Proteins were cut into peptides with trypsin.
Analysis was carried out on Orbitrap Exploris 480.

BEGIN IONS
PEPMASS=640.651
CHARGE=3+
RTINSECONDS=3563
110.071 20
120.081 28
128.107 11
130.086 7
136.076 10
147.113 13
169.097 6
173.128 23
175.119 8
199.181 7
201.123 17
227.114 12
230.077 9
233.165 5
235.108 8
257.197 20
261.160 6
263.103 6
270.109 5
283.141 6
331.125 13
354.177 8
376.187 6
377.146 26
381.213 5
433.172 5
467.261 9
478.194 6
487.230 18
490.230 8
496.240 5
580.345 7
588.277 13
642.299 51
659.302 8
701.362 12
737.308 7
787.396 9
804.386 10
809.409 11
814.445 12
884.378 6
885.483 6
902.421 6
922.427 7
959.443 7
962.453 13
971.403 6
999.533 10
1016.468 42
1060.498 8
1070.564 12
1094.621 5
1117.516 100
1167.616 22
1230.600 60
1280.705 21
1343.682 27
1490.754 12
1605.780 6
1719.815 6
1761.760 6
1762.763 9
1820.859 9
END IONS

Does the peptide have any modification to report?
No, none to report.

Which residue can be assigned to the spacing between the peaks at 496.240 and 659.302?
For a gap of 163.062, the match is tyrosine (Y), with residue mass 163.063.

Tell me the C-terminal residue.
K, that is, lysine.

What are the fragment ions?
y(1) +K (147.113) | y(3) +FS (381.213) | y(4) +D (496.240) | y(5) +Y (659.302) | y(6) +K (787.396) | y(7) +D (902.421) | y(8) +G (959.443) | y(9) +G (1016.468) | y(10) +T (1117.516) | y(11) +I (1230.600) | y(12) +L (1343.682) | y(13) +F (1490.754) | y(14) +D (1605.780) | y(15) +N (1719.815) | y(16) +T (1820.859) | b(2) +VT (201.123) | y(1)-17 (130.086) | a(2) (173.128) | ND internal (230.077) | FL-28 internal (233.165) | FS internal (235.108) | FL internal (261.160) | DF internal (263.103) | TND internal (331.125) | DFL internal (376.187) | NDF internal (377.146) | TNDF internal (478.194) | NDFL internal (490.230) | immonium F (120.081) | immonium Y (136.076)

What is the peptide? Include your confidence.
VTNDFLITGGDKYDFSK
Probability: 99%

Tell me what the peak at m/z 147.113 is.
m/z 147.113 is due to y(1), that is, the last residue (K), charge 1+.

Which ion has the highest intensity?
What appears at m/z 1117.516 is y(10), namely the last 10 residues (TGGDKYDFSK), charge 1+.